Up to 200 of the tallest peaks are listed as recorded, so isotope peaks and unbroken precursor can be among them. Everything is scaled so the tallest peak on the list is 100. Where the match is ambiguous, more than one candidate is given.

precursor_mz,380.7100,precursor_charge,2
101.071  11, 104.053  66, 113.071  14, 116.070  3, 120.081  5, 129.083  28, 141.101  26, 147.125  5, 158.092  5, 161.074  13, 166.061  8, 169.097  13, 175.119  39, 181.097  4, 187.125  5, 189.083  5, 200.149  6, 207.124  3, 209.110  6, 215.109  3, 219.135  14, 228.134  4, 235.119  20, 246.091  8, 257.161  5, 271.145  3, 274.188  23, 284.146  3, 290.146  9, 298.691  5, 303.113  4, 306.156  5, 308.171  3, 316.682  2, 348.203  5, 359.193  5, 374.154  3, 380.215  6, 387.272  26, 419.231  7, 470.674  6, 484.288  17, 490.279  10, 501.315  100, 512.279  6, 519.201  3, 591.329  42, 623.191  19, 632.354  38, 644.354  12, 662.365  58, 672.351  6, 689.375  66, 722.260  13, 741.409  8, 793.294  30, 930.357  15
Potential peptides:
* AGMNIVR (99%)
PTMs: none
Precursor error: -0.9 ppm
Bond coverage: 6 of 6
Interpreted peaks:
a2 101.071
imm M 104.053
y1-NH3 158.092
y1 175.119
int NI 228.134
int MN 246.091
y2-NH3 257.161
y2 274.188
int GMN 303.113
y5-NH3++ 308.171
y5++ 316.682
b4 374.154
y3 387.272
y4-NH3 484.288
y4 501.315
y5 632.354
y6-NH3 672.351
y6 689.375

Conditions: Proteins were cut into peptides with trypsin.